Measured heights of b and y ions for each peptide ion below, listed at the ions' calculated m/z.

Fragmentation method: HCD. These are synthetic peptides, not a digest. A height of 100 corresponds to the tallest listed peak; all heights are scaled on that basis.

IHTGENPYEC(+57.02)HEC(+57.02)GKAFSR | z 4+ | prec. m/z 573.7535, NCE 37
175.119=24 <y1>
251.150=100 <b2>
262.151=16 <y2>
326.656=5 <b6^2>
333.190=3 <y6^2>
352.198=15 <b3>
364.507=6 <y9^3>
375.182=4 <b7^2>
409.219=32 <y3>
413.205=13 <y7^2>
477.727=7 <y8^2>
480.257=58 <y4>
515.219=4 <y12^3>
538.262=20 <b5>
546.256=61 <y9^2>
547.570=25 <y13^3>
585.584=2 <y14^3>
608.352=9 <y5>
626.271=58 <y10^2>
652.305=84 <b6>
665.373=36 <y6>
690.793=59 <y11^2>
772.324=64 <y12^2>
820.851=66 <y13^2>
825.404=64 <y7>
877.872=4 <y14^2>
954.446=64 <y8>
1091.505=25 <y9>
1251.536=12 <y10>
1380.578=6 <y11>

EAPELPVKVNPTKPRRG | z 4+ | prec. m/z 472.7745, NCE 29
201.087=5 <b2>
342.205=1 <y9^3>
384.904=4 <y10^3>
406.248=16 <y7^2>
417.926=3 <y11^3>
450.277=100 <y12^3>
463.270=21 <y8^2>
487.972=54 <y13^3>
512.804=24 <y9^2>
530.986=23 <y14^3>
563.337=79 <y15^3>
576.852=31 <y10^2>
587.016=3 <y16^3>
626.386=14 <y11^2>
674.912=56 <y12^2>
731.454=8 <y13^2>
795.976=5 <y14^2>

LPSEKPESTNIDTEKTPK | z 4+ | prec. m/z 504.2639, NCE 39
147.113=40 <y1>
211.144=8 <b2>
237.158=1 <y4^2>
244.166=100 <y2>
301.679=1 <y5^2>
311.175=1 <y8^3>
345.213=34 <y3>
352.203=16 <y6^2>
409.716=7 <y7^2>
427.219=2 <b4>
466.258=4 <y8^2>
473.308=17 <y4>
523.280=2 <y9^2>
529.946=1 <y14^3>
542.269=4 <b10^2>
555.314=1 <b5>
573.804=2 <y10^2>
601.971=2 <y16^3>
602.351=14 <y5>
617.320=4 <y11^2>
681.841=1 <y12^2>
703.398=26 <y6>
730.367=9 <y13^2>
794.415=3 <y14^2>
818.425=34 <y7>
931.509=8 <y8>
1045.552=5 <y9>
1083.532=3 <b10>
1146.600=1 <y10>
1233.632=3 <y11>
1362.675=1 <y12>
1459.728=3 <y13>

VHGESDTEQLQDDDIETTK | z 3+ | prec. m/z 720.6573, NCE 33
147.113=27 <y1>
212.103=5 <b4^2>
237.135=54 <b2>
248.160=32 <y2>
294.156=11 <b3>
349.208=67 <y3>
363.656=11 <b7^2>
423.199=20 <b4>
428.178=24 <b8^2>
478.251=61 <y4>
492.207=11 <b9^2>
510.231=14 <b5>
532.741=5 <y9^2>
548.749=4 <b10^2>
591.335=34 <y5>
625.258=53 <b6>
706.362=27 <y6>
726.305=60 <b7>
821.389=33 <y7>
855.348=68 <b8>
936.416=100 <y8>
983.406=82 <b9>
1064.474=51 <y9>
1096.491=16 <b10>
1177.558=26 <y10>

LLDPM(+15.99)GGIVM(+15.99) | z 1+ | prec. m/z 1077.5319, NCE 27
166.053=2 <y1>
227.175=1 <b2>
265.122=7 <y2>
342.202=2 <b3>
378.206=2 <y3>
435.227=2 <y4>
439.255=1 <b4>
492.249=8 <y5>
586.291=10 <b5>
639.284=4 <y6>
643.312=9 <b6>
700.333=37 <b7>
736.337=100 <y7>
813.417=70 <b8>
851.364=22 <y8>
912.486=42 <b9>
964.448=1 <y9>

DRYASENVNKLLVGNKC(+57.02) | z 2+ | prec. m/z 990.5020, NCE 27
179.048=2 <y1>
272.135=2 <b2>
307.143=15 <y2>
421.186=6 <y3>
478.208=40 <y4>
506.236=2 <b4>
577.276=21 <y5>
589.283=1 <b10^2>
593.268=2 <b5>
645.826=4 <b11^2>
690.360=18 <y6>
702.367=4 <b12^2>
722.310=6 <b6>
737.888=2 <y13^2>
751.902=5 <b13^2>
780.412=3 <b14^2>
803.444=10 <y7>
836.353=4 <b7>
837.434=8 <b15^2>
901.481=100 <b16^2>
931.539=4 <y8>
932.989=44 <y16^2>
935.422=10 <b8>
1045.582=5 <y9>
1049.465=8 <b9>
1177.560=11 <b10>
1258.694=3 <y11>
1290.644=12 <b11>
1387.736=2 <y12>
1403.728=19 <b12>
1502.796=26 <b13>
1559.818=6 <b14>
1673.861=4 <b15>
1708.869=2 <y15>

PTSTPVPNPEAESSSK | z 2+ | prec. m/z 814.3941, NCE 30
147.113=7 <y1>
199.108=29 <b2>
234.145=4 <y2>
286.140=13 <b3>
387.187=31 <b4>
408.209=14 <y4>
484.240=9 <b5>
523.243=17 <y10^2>
537.251=4 <y5>
583.309=19 <b6>
608.289=10 <y6>
621.304=7 <y12^2>
737.331=5 <y7>
794.404=4 <b8>
834.384=27 <y8>
1045.480=100 <y10>
1144.548=12 <y11>
1241.601=75 <y12>
1342.649=8 <y13>
1429.681=12 <y14>

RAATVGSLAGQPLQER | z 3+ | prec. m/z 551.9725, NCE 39
175.119=19 <y1>
228.146=1 <b2>
250.153=1 <b5^2>
278.664=2 <b6^2>
299.183=4 <b3>
304.162=8 <y2>
321.682=14 <y5^2>
322.180=8 <b7^2>
378.722=2 <b8^2>
400.230=13 <b4>
432.220=16 <y3>
442.751=1 <b10^2>
499.299=10 <b5>
545.304=16 <y4>
555.307=1 <b12^2>
556.320=20 <b6>
578.309=1 <y11^2>
642.357=100 <y5>
643.352=89 <b7>
756.436=25 <b8>
770.416=5 <y6>
827.437=33 <y7>
884.495=7 <b10>
898.474=14 <y8>
1011.558=1 <y9>
1012.553=3 <b11>
1155.612=1 <y11>

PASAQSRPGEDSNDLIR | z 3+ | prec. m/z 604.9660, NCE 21
169.097=26 <b2>
175.119=9 <y1>
256.129=7 <b3>
327.166=9 <b4>
401.287=11 <y3>
455.225=7 <b5>
548.755=12 <b11^2>
558.270=8 <y10^2>
679.837=14 <y12^2>
743.866=14 <y13^2>
779.384=26 <y14^2>
822.900=100 <y15^2>
858.419=33 <y16^2>

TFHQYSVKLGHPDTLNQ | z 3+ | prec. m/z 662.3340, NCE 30
147.076=100 <y1>
249.123=5 <b2>
261.119=35 <y2>
386.182=35 <b3>
514.241=21 <b4>
649.836=22 <b11^2>
677.304=11 <b5>
687.331=9 <y6>
698.362=5 <b12^2>
755.875=14 <b13^2>
764.336=7 <b6>
800.410=6 <y14^2>
806.399=17 <b14^2>
824.390=3 <y7>
862.941=22 <b15^2>
868.939=5 <y15^2>
881.411=4 <y8>
919.963=36 <b16^2>
991.500=3 <b8>

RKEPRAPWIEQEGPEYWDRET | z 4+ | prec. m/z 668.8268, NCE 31
120.066=7 <y1>
285.203=1 <b2>
353.661=5 <y5^2>
378.889=1 <b9^3>
405.209=13 <y3>
414.246=8 <b3>
421.903=4 <b10^3>
435.193=8 <y6^2>
464.590=4 <b11^3>
507.604=5 <b12^3>
511.288=15 <b8^2>
520.236=32 <y4>
526.611=7 <b13^3>
548.241=32 <y8^2>
558.962=1 <b14^3>
567.830=26 <b9^2>
576.751=7 <y9^2>
601.976=3 <b15^3>
632.352=45 <b10^2>
696.381=37 <b11^2>
706.315=60 <y5>
760.902=48 <b12^2>
789.413=100 <b13^2>
808.733=2 <b19^3>
851.747=5 <b20^3>
869.379=43 <y6>
902.460=44 <b15^2>
983.992=8 <b16^2>
998.421=11 <y7>
1095.474=13 <y8>
1152.496=8 <y9>
1281.538=2 <y10>

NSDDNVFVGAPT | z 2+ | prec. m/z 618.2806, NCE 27
120.066=5 <y1>
202.082=2 <b2>
217.118=100 <y2>
288.155=2 <y3>
345.177=3 <y4>
432.136=2 <b4>
444.245=3 <y5>
546.179=2 <b5>
591.314=2 <y6>
645.247=8 <b6>
792.316=4 <b7>
1019.443=7 <b10>

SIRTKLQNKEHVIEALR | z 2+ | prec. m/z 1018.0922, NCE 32
175.119=100 <y1>
357.224=36 <b3>
359.240=66 <y3>
668.378=18 <b11^2>
717.912=36 <b12^2>
774.454=45 <b13^2>
837.494=69 <y7>
838.976=35 <b14^2>
839.984=16 <y14^2>
874.494=45 <b15^2>
931.036=49 <b16^2>
966.537=24 <y8>
1198.690=51 <b10>
1208.675=18 <y10>
1449.817=14 <y12>

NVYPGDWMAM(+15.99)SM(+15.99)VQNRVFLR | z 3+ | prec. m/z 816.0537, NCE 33
175.119=23 <y1>
214.119=100 <b2>
288.203=2 <y2>
377.182=38 <b3>
534.340=3 <y4>
589.827=3 <y9^2>
633.343=4 <y10^2>
706.860=4 <y11^2>
742.379=15 <y12^2>
807.899=21 <y13^2>
900.939=10 <y14^2>
958.452=13 <y15^2>
986.963=12 <y16^2>
1035.490=45 <y17^2>
1117.021=8 <y18^2>